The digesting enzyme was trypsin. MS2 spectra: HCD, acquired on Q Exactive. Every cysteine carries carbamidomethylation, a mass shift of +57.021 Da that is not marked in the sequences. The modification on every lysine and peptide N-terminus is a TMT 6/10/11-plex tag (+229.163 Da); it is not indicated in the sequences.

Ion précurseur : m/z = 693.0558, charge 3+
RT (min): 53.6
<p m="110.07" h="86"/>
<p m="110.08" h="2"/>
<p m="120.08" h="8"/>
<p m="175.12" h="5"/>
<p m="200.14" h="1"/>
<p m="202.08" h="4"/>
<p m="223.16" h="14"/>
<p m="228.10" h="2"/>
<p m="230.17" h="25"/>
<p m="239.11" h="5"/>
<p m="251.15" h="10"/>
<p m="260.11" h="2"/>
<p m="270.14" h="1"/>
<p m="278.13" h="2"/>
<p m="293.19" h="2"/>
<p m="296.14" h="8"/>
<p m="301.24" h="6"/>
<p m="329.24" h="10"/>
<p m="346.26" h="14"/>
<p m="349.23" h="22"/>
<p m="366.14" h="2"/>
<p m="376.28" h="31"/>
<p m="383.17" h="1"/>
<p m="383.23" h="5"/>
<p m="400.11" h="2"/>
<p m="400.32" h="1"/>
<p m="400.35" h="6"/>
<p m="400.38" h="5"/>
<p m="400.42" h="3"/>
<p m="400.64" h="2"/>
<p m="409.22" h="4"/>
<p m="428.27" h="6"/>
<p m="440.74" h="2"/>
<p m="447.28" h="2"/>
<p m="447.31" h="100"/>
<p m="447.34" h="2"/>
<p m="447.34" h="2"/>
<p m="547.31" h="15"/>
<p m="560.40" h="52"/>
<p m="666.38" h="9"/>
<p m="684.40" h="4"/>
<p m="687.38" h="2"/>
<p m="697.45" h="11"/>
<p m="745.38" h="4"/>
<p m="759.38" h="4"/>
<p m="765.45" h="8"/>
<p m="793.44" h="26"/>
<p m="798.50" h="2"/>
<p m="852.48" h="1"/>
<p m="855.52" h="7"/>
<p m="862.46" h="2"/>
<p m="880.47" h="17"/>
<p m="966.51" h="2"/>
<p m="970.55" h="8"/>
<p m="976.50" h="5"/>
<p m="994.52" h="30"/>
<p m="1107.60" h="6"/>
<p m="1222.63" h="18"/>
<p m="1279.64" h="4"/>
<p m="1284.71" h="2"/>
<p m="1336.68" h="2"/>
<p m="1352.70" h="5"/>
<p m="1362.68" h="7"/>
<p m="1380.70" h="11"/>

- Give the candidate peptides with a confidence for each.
  VW[Dioxidation]FVSNIDGTHIAK (0.90)

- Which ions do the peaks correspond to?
  - 447.31: y2
- 110.07: immonium H
- 560.40: y3
- 376.28: y1
- 994.52: b6
- 793.44: b4
- 230.17: whole tag
- 349.23: y4²⁺
- 1222.63: b8
- 880.47: b5
- 547.31: b2
- 223.16: int. HI-CO
- 1380.70: b10
- 697.45: y4
- 329.24: b1
- 251.15: int. HI
- 666.38: a3
- 970.55: y7
- 120.08: immonium F
- 765.45: a4
- 296.14: int. GTH
- 855.52: y6
- 1362.68: b10-H2O
- 428.27: y6²⁺
- 301.24: a1
- 1107.60: b7
- 239.11: int. TH
- 976.50: b6-H2O
- 1352.70: a10
- 759.38: b11²⁺
- 202.08: int. SN
- 409.22: int. GTHI
- 862.46: b5-H2O
- 798.50: y5
- 687.38: prec-NH3³⁺
- 278.13: int. GTH-H2O
- 366.14: int. W[Dioxidation]F
- 1284.71: y10
- 852.48: a5

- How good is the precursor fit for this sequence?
  Expected m/z 693.0543; deviation +2.2 ppm.

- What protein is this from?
  Glucose-6-phosphate isomerase (Gpi, Q6P6V0), residues 181 to 194.

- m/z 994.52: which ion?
  The signal at m/z 994.52 corresponds to b6, namely the first 6 residues (VWFVSN), charge 1+.